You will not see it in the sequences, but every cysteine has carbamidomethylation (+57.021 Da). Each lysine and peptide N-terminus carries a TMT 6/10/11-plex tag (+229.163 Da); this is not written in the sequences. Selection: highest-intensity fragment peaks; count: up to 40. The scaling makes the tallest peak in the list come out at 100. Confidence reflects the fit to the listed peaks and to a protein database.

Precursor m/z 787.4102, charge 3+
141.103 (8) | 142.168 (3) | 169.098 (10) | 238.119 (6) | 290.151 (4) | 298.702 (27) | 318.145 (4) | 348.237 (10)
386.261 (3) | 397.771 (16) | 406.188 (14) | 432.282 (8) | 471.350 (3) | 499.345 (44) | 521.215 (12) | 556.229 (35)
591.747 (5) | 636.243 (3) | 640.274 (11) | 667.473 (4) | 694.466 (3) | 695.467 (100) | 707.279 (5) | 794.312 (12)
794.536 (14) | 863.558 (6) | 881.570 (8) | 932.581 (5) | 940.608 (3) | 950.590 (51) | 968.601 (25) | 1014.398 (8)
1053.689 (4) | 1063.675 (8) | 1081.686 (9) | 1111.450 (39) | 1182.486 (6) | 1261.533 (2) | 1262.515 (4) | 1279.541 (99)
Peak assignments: none made
Best match: unknown
Precursor neutral mass: 2359.209 Da

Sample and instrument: Species: Chlamydomonas reinhardtii. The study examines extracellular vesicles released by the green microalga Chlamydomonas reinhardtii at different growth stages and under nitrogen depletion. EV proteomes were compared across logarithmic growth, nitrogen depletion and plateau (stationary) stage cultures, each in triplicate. Recorded for this sample: material: extracellular vesicles from culture medium. Digestion enzyme: trypsin. Precursors were fragmented using HCD; instrument: Orbitrap Fusion.